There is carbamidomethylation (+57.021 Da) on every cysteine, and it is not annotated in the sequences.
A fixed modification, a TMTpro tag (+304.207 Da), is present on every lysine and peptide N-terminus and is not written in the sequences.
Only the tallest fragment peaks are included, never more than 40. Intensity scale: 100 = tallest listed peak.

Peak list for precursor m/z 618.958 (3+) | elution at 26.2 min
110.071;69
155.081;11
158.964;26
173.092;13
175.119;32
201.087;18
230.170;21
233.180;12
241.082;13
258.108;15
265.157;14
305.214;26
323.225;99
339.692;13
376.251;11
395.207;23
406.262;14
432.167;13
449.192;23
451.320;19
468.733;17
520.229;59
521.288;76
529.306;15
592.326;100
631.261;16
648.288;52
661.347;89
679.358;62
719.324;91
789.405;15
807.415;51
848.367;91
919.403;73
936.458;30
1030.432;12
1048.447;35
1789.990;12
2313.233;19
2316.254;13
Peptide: TDASQEAEAQANCR
Match confidence: high
Modifications: only the fixed ones
Calculated monoisotopic mass: 1853.8498 Da
Intensity explained: 71%
Measured neutral mass: 1853.852 Da
Residues the ladder does not order: N12-C13
Labelled peaks: {"173.092": "internal EA-CO", "175.119": "y1", "201.087": "internal EA", "258.108": "internal QE", "305.214": "whole tag", "406.262": "b1", "432.167": "y3-NH3", "449.192": "y3", "520.229": "y4", "521.288": "b2", "592.326": "b3", "631.261": "y5-NH3", "648.288": "y5", "661.347": "b4-H2O", "679.358": "b4", "719.324": "y6", "789.405": "b5-H2O", "807.415": "b5", "848.367": "y7", "919.403": "y8", "936.458": "b6", "1030.432": "y9-H2O", "1048.447": "y9"}

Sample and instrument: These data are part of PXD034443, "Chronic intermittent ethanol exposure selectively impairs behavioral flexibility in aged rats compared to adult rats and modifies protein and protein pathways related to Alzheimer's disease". The sample was obtained from Rattus norvegicus. Recorded for this sample: material: hippocampus; time: aged (70 weeks old at start); tmt mix: ethanol gavage and water gavage rats; fraction: 1. Proteins were digested with trypsin. Spectrometer: Q Exactive HF.